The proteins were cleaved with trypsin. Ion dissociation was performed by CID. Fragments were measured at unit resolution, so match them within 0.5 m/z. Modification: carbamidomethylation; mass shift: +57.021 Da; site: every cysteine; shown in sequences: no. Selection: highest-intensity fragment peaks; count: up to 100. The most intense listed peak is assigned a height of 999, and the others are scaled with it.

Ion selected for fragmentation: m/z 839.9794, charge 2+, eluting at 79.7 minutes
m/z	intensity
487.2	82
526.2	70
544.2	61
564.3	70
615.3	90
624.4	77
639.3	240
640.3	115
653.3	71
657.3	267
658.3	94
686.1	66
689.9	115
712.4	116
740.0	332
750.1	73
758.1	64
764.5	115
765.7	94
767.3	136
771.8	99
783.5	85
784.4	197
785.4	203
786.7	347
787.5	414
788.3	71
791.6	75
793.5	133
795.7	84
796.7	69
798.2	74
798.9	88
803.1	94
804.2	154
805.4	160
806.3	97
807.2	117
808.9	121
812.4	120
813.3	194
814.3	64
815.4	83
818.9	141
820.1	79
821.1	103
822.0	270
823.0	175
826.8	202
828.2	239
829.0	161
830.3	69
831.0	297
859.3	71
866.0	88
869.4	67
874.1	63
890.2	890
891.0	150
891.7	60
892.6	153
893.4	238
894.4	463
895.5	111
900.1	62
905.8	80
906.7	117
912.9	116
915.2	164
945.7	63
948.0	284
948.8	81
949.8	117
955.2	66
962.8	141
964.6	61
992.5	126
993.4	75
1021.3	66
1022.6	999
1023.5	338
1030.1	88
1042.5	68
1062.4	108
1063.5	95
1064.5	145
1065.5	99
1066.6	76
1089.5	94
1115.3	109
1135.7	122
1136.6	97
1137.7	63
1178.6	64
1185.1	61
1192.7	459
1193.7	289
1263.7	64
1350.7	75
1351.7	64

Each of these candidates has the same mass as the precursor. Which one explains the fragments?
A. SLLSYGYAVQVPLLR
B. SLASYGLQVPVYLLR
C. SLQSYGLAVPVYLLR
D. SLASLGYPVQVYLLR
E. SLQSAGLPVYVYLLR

Final answer: E, SLQSAGLPVYVYLLR. For the b and y ions, the match counts are 7 for A, 6 for B, 8 for C, 6 for D and 13 for E.

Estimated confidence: 99%
Peak identities: 487.2 -> b5 | 526.2 -> b6-H2O | 544.2 -> b6 | 564.3 -> y4 | 639.3 -> b7-H2O | 657.3 -> b7 | 658.3 -> b7 iso1 | 740.0 -> y13²⁺ | 787.5 -> y14-H2O²⁺ | 831.0 -> p-H2O²⁺ | 1022.6 -> y8 | 1023.5 -> y8 iso1 | 1135.7 -> y9 | 1136.6 -> y9 iso1 | 1192.7 -> y10 | 1193.7 -> y10 iso1 | 1263.7 -> y11 | 1350.7 -> y12 | 1351.7 -> y12 iso1